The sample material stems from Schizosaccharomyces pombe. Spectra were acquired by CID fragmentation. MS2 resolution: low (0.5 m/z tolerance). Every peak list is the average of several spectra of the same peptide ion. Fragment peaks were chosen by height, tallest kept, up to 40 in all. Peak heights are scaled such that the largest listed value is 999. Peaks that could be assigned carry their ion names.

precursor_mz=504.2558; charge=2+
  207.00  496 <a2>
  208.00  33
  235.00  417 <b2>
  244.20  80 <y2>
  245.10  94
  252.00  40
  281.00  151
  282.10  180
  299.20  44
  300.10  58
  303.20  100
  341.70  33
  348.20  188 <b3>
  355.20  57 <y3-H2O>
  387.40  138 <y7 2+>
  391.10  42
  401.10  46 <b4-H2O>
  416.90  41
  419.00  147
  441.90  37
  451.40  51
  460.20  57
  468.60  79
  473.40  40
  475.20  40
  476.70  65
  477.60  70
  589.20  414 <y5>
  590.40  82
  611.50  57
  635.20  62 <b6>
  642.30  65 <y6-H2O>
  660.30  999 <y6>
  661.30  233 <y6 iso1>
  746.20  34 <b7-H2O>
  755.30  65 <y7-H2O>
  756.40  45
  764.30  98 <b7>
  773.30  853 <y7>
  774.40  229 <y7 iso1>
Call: SFIASEEPK (confidence 99%)
Mods: none | Chemical formula: C45H70N10O16 | Explained intensity: 74% | Protein: Cytochrome P450 regulator dap1 (dap1, O13995) | Stretches of unproven order: S1-F2, S5-E6, P8-K9